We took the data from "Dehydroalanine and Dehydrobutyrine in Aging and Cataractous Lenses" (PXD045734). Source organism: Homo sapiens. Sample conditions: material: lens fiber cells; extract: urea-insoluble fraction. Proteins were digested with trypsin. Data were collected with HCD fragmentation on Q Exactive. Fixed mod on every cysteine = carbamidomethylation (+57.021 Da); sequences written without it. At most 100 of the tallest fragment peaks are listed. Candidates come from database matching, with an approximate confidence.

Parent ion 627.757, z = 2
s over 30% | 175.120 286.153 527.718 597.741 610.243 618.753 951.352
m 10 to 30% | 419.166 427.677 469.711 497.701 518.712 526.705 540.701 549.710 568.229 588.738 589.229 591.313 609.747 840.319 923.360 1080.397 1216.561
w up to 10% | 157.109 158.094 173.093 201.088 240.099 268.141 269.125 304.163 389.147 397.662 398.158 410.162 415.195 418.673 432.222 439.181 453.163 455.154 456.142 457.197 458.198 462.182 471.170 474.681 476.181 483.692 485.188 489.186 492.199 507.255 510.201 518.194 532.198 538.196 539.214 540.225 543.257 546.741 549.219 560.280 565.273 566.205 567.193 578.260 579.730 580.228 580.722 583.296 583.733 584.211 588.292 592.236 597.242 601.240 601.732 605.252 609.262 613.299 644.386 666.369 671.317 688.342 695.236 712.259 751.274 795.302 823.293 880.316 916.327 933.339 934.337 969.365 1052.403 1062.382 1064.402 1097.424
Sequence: AEAEQQQQER + a calcium ion in place of two protons (+37.947 Da) (site open) (very likely)
Protein: Phakinin (BFSP2, Q13515)
Protein positions: 379-388
Taxon: Homo sapiens
Observed mass: 1253.499 Da
Explained peaks:
y(1) 175.120
y(2) 304.163
y(3) 432.222
y(4) 560.280
y(5) 688.342
y(7)²⁺ 492.199
y(8)²⁺ 527.718
y(9)²⁺ 592.236
b(2) 201.088
b(6) 695.236
b(7) 823.293
b(8) 951.352
b(9) 1080.397
y(1)-H2O 157.109
y(1)-NH3 158.094
y(2)-H2O 286.153
y(3)-NH3 415.195
y(4)-NH3 543.257
y(5)-NH3 671.317
y(8)-H2O²⁺ 518.712
b(8)-H2O 933.339
b(9)-H2O 1062.382
a(2) 173.093
a(7) 795.302
a(8) 923.360
a(9) 1052.403
precursor-H2O²⁺ 618.753
b(8)-H2O iso1 934.337